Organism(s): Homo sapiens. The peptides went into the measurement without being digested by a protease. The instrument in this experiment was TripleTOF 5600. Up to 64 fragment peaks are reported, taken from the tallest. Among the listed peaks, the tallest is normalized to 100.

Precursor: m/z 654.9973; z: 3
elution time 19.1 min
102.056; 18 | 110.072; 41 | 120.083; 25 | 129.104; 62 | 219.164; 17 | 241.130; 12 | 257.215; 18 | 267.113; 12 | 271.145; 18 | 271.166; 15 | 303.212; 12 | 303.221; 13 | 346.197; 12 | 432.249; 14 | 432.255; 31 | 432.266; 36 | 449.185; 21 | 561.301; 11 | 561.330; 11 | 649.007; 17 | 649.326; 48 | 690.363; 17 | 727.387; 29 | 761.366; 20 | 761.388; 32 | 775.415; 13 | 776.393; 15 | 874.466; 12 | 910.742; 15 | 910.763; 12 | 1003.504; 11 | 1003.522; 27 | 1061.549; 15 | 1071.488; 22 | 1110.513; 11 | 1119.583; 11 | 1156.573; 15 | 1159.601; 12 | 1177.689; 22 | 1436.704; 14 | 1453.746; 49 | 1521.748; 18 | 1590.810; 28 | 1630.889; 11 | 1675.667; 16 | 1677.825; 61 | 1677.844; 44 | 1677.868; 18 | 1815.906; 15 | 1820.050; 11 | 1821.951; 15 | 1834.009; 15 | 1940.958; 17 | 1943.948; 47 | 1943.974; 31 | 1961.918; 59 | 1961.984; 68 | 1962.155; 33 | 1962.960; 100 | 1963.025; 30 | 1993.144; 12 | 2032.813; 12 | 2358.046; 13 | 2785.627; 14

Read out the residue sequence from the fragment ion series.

Precursor: m/z 654.9973; charge: 3+; neutral mass: 1961.970 Da.

y series from the C-terminal end, starting value H2O + H+ (19.018):
y(n) 432.255: +413.237 = a stretch that the mass alone does not identify
y(n) 561.301: +129.046 = E
y(n) 690.363: +129.062 = E
y(n) 761.388: +71.025 = A
y(n) 874.466: +113.078 = L/I
y(n) 1003.504: +129.038 = E
y(n) 1159.601: +156.097 = R
y(n) 1453.746: +294.145 = possibly F + F
y(n) 1590.810: +137.064 = H
y(n) 1677.825: +87.015 = S
Last y -> MH+ (whole peptide): 285.15 = a gap consistent with E + R, or V + W

Sequence with mass gaps: [gap 285.15]SH[gap 294.145]RELAEE[gap 413.237]. I and L are not distinguished.

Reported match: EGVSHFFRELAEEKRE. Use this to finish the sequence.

The gap of 285.15 is EGV, calculated 285.132.
The gap of 294.145 is FF, calculated 294.137.
The gap of 413.237 is KRE, calculated 413.239.
Calculated mass 1961.960 Da; observed 1961.970 Da.

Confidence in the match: 0.99
Fragment annotation:
  432.255 y3
  561.301 y4
  690.363 y5
  761.388 y6
  874.466 y7
  1003.504 y8
  1159.601 y9
  1453.746 y11
  727.387 y11^2
  1590.810 y12
  1677.825 y13
  1815.906 b15
  1436.704 y11-NH3
  1071.488 b9-H2O
  102.056 a1
  649.007 p-H2O^3
  649.326 p-NH3^3
  1962.960 p
  110.072 Imm-H
  120.083 Imm-F